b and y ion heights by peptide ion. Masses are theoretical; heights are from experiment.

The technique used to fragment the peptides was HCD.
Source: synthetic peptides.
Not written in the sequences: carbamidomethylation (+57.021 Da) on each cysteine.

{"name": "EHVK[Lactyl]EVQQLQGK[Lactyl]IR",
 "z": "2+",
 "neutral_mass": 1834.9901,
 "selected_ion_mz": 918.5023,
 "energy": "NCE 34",
 "peaks": [[175.119, 252, "y1"], [267.109, 999, "b2"], [288.203, 113, "y2"], [366.177, 562, "b3"], [488.319, 38, "y3"], [545.341, 188, "y4"], [566.293, 138, "b4"], [673.399, 141, "y5"], [695.336, 113, "b5"], [786.483, 218, "y6"], [794.404, 87, "b6"], [914.542, 205, "y7"], [1042.600, 352, "y8"], [1050.521, 33, "b8"], [1141.669, 384, "y9"], [1270.711, 506, "y10"], [1470.828, 770, "y11"], [1569.896, 408, "y12"]]}

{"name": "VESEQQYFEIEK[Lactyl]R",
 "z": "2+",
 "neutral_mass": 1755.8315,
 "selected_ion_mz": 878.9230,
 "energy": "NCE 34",
 "peaks": [[175.119, 255, "y1"], [229.118, 446, "b2"], [316.150, 145, "b3"], [375.235, 466, "y2"], [445.193, 66, "b4"], [504.278, 392, "y3"], [573.251, 30, "b5"], [617.362, 342, "y4"], [701.310, 31, "b6"], [746.404, 482, "y5"], [864.373, 29, "b7"], [893.473, 945, "y6"], [1011.442, 13, "b8"], [1056.536, 999, "y7"], [1184.595, 591, "y8"], [1312.653, 341, "y9"], [1441.696, 85, "y10"], [1528.728, 267, "y11"]]}

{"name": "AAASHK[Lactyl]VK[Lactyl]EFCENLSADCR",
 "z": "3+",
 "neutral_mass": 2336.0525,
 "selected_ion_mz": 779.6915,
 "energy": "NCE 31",
 "peaks": [[143.081, 86, "b2"], [175.119, 198, "y1"], [214.119, 10, "b3"], [301.151, 7, "b4"], [438.210, 48, "b5"], [469.259, 112, "b8(2+)"], [521.214, 1, "y4"], [533.780, 134, "b9(2+)"], [607.314, 13, "b10(2+)"], [636.261, 5, "y10(2+)"], [638.326, 210, "b6"], [737.394, 375, "b7"], [751.851, 16, "b12(2+)"], [808.872, 999, "b13(2+)"], [937.510, 182, "b8"], [1066.553, 279, "b9"], [1213.621, 130, "b10"]]}

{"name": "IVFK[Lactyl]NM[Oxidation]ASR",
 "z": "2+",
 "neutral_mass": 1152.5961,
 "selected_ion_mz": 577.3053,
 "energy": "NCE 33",
 "peaks": [[175.119, 239, "y1"], [213.160, 425, "b2"], [262.151, 88, "y2"], [333.188, 98, "y3"], [360.228, 28, "b3"], [397.695, 92, "y6(2+)"], [471.229, 280, "y7(2+)"], [480.223, 75, "y4"], [520.763, 39, "y8(2+)"], [594.266, 667, "y5"], [794.383, 374, "y6"], [941.451, 999, "y7"], [1040.519, 193, "y8"]]}

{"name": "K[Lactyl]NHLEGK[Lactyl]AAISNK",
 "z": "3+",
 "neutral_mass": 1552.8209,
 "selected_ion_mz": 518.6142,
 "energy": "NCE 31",
 "peaks": [[131.081, 4, "y2(2+)"], [147.113, 185, "y1"], [226.616, 10, "b3(2+)"], [231.140, 21, "y4(2+)"], [261.156, 265, "y2"], [266.658, 39, "y5(2+)"], [283.158, 54, "b4(2+)"], [302.177, 34, "y6(2+)"], [315.166, 52, "b2"], [347.680, 69, "b5(2+)"], [348.188, 999, "y3"], [376.190, 41, "b6(2+)"], [402.235, 93, "y7(2+)"], [430.745, 2, "y8(2+)"], [452.225, 326, "b3"], [461.272, 552, "y4"], [476.248, 415, "b7(2+)"], [495.267, 2, "y9(2+)"], [511.767, 116, "b8(2+)"], [532.309, 946, "y5"], [547.285, 28, "b9(2+)"], [565.309, 308, "b4"], [603.346, 978, "y6"], [620.338, 12, "y11(2+)"], [647.344, 2, "b11(2+)"], [677.360, 39, "y12(2+)"], [694.352, 229, "b5"], [751.373, 331, "b6"], [803.462, 39, "y7"], [860.484, 102, "y8"], [951.489, 195, "b7"], [989.526, 16, "y9"], [1022.527, 83, "b8"], [1093.564, 73, "b9"], [1102.610, 16, "y10"]]}

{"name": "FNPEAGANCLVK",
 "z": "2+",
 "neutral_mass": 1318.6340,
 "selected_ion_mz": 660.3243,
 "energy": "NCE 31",
 "peaks": [[147.113, 400, "y1"], [246.181, 112, "y2"], [262.119, 560, "b2"], [359.171, 60, "b3"], [359.265, 43, "y3"], [519.296, 90, "y4"], [529.769, 999, "y10(2+)"], [616.273, 79, "b6"], [633.339, 102, "y5"], [687.310, 7, "b7"], [704.376, 39, "y6"], [761.397, 437, "y7"], [832.435, 895, "y8"], [961.477, 335, "y9"], [1058.530, 679, "y10"], [1172.573, 34, "y11"], [1173.536, 23, "b11"]]}

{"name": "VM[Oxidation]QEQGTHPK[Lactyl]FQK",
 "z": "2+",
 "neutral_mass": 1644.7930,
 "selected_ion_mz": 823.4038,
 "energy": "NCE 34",
 "peaks": [[147.113, 90, "y1"], [247.111, 288, "b2"], [275.171, 65, "y2"], [375.170, 138, "b3"], [422.240, 181, "y3"], [504.212, 75, "b4"], [622.356, 87, "y4"], [632.271, 25, "b5"], [719.409, 999, "y5"], [773.870, 83, "y12(2+)"], [856.468, 128, "y6"], [927.399, 60, "b8"], [957.515, 72, "y7"], [1014.537, 297, "y8"], [1142.595, 96, "y9"], [1224.568, 31, "b10"], [1271.638, 180, "y10"], [1399.696, 125, "y11"]]}

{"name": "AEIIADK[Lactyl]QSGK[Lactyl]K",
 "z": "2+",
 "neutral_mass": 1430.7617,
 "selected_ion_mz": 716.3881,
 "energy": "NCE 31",
 "peaks": [[147.113, 223, "y1"], [201.087, 942, "b2"], [314.171, 812, "b3"], [347.229, 67, "y2"], [404.250, 168, "y3"], [410.232, 21, "y6(2+)"], [427.255, 104, "b4"], [467.746, 25, "y7(2+)"], [471.251, 2, "b8(2+)"], [491.282, 253, "y4"], [498.292, 30, "b5"], [503.264, 45, "y8(2+)"], [543.277, 1, "b10(2+)"], [559.806, 71, "y9(2+)"], [613.319, 24, "b6"], [616.348, 14, "y10(2+)"], [619.341, 128, "y5"], [813.435, 10, "b7"], [819.457, 219, "y6"], [934.484, 451, "y7"], [941.494, 3, "b8"], [1005.521, 999, "y8"], [1028.526, 4, "b9"], [1085.547, 11, "b10"], [1118.605, 423, "y9"], [1231.689, 112, "y10"], [1285.663, 1, "b11"]]}

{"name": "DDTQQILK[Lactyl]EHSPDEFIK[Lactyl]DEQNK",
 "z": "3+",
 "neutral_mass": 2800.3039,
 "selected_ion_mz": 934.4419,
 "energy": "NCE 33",
 "peaks": [[147.113, 312, "y1"], [231.061, 773, "b2"], [261.156, 514, "y2"], [332.109, 402, "b3"], [389.214, 189, "y3"], [417.204, 89, "y6(2+)"], [460.167, 298, "b4"], [518.257, 590, "y4"], [588.226, 508, "b5"], [633.284, 725, "y5"], [701.310, 373, "b6"], [717.841, 110, "y11(2+)"], [814.394, 95, "b7"], [829.886, 357, "y13(2+)"], [833.400, 999, "y6"], [946.484, 455, "y7"], [994.466, 640, "y15(2+)"], [1051.008, 653, "y16(2+)"], [1093.552, 338, "y8"], [1107.550, 688, "y17(2+)"], [1171.579, 138, "y18(2+)"], [1222.595, 239, "y9"], [1337.622, 154, "y10"], [1434.675, 928, "y11"], [1521.707, 436, "y12"], [1658.766, 167, "y13"]]}

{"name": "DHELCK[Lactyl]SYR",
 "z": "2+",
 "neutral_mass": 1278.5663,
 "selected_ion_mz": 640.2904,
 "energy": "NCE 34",
 "peaks": [[175.119, 215, "y1"], [253.093, 999, "b2"], [338.182, 51, "y2"], [382.136, 499, "b3"], [425.214, 112, "y3"], [495.220, 77, "b4"], [625.330, 130, "y4"]]}

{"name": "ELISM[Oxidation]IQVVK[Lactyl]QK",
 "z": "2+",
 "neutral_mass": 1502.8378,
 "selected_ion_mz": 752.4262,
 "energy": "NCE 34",
 "peaks": [[147.113, 258, "y1"], [243.134, 999, "b2"], [275.171, 204, "y2"], [356.218, 78, "b3"], [401.245, 39, "y6(2+)"], [443.250, 27, "b4"], [475.287, 815, "y3"], [574.356, 611, "y4"], [574.821, 30, "y9(2+)"], [590.285, 64, "b5"], [673.424, 474, "y5"], [703.370, 22, "b6"], [801.483, 496, "y6"], [831.428, 31, "b7"], [914.567, 542, "y7"], [930.496, 69, "b8"], [1029.565, 34, "b9"], [1061.602, 145, "y8"], [1148.634, 566, "y9"], [1261.718, 81, "y10"]]}